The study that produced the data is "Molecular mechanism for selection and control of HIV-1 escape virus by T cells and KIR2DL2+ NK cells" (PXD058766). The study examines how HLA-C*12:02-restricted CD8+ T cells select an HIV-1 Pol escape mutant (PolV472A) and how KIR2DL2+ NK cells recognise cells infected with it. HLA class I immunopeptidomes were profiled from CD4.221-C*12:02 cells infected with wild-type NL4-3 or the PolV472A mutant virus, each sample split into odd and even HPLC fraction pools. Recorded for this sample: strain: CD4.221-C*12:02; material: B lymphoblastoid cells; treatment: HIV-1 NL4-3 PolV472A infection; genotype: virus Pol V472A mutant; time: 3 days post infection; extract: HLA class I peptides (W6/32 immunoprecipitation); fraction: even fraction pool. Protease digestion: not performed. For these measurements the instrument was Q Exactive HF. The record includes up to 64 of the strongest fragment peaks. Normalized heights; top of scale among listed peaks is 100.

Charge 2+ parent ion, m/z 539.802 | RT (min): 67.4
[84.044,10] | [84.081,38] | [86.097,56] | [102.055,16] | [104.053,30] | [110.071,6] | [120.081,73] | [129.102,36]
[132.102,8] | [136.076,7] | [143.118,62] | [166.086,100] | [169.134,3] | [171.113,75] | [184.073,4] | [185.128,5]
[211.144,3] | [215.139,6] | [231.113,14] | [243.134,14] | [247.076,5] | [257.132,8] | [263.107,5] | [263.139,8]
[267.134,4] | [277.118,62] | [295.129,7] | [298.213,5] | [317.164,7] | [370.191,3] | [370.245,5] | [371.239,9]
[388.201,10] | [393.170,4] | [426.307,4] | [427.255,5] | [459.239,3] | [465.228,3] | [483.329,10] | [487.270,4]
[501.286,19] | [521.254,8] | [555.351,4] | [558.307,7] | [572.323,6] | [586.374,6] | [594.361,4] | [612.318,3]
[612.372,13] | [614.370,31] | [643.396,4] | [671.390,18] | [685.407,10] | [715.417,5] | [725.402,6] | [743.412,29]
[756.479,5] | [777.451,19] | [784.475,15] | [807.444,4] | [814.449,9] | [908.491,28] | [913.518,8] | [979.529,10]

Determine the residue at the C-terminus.
Phenylalanine (F)

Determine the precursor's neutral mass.
Taking the proton mass 1.00728 off the m/z and then multiplying by 2 gives 1077.589 Da.

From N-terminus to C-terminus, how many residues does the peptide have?
The peptide is 10 residues long.

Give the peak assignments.
84.044 = Imm-E-H2O; 84.081 = Imm-K-NH3; 86.097 = Imm-L/I; 102.055 = Imm-E; 104.053 = Imm-M; 120.081 = Imm-F; 143.118 = a2; 166.086 = y1; 171.113 = b2; 185.128 = int. AL; 215.139 = int. LE-CO; 243.134 = int. LE; 277.118 = y2-H2O; 295.129 = y2; 298.213 = int. ALL; 317.164 = int. MGK; 370.245 = int. GKAL; 388.201 = int. AMGK; 426.307 = int. KALL; 427.255 = int. ALLE; 487.270 = b5; 558.307 = b6; 643.396 = a7; 671.390 = b7; 756.479 = a8; 777.451 = y7; 784.475 = b8; 908.491 = y8; 913.518 = b9; 979.529 = y9

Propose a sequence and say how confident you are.
VAMGKALLEF (firm, 99%)

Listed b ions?
b2, b5, b6, b7, b8 and b9.

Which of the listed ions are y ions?
y1, y2, y7, y8 and y9.